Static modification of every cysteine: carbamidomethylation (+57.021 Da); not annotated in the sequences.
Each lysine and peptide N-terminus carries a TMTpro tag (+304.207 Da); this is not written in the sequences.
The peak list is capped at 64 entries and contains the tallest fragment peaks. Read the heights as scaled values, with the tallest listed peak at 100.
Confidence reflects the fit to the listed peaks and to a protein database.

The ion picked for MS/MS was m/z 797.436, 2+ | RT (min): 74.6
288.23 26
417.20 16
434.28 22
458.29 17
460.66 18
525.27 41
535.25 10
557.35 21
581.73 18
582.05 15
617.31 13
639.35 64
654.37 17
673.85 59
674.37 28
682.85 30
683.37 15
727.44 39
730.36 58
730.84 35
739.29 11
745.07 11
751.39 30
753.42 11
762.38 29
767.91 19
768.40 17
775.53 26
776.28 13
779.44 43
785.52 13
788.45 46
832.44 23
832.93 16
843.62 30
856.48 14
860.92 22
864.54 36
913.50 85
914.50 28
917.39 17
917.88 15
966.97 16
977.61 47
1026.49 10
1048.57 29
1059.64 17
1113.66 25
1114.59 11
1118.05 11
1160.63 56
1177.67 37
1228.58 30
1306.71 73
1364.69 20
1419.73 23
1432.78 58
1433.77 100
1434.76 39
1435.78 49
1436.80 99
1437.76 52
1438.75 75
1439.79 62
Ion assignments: 288.23 = y2 +LR, 417.20 = y3 +E, 617.31 = y5 +AE, 730.36 = y6 +I, 843.62 = y7 +L, 1059.64 = y9 +SE, 1160.63 = y10 +T, 434.28 = b1 +E, 535.25 = b2 +T, 751.39 = b4 +SE, 864.54 = b5 +L, 977.61 = b6 +I, 1048.57 = b7 +A, 1177.67 = b8 +E, 1306.71 = b9 +E, 1419.73 = b10 +L, 788.45 = parent-H2O++
Likeliest peptide: ETSELIAEELR
Assignment confidence: confident, 99%
Modifications: only the fixed ones
Chemical formula: C62[13C]7H117N15[15N]2O25
Theoretical neutral mass: 1592.8582 Da
Share of listed intensity explained: 28%
Backbone bonds with an ion: 9 of 10
Source protein: OpcA, an allosteric effector of glucose-6-phosphate dehydrogenase, actinobacterial (KY5_1862, A0A291Q515)
Species: Streptomyces formicae
Observed mass: 1592.857 Da
Stretches of unproven order: S3-E4

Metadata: Species: Streptomyces formicae. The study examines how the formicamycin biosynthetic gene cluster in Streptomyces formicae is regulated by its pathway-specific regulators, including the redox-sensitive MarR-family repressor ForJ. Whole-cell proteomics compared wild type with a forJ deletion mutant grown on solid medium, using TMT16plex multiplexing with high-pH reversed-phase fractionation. The sample: material: whole-cell biomass; medium: SFM agar; time: 5 days growth. Peptides were generated by digestion with trypsin. Instrument used: Orbitrap Eclipse. Fragmentation used: CID. The fragment scans are low resolution (about ±0.5 m/z).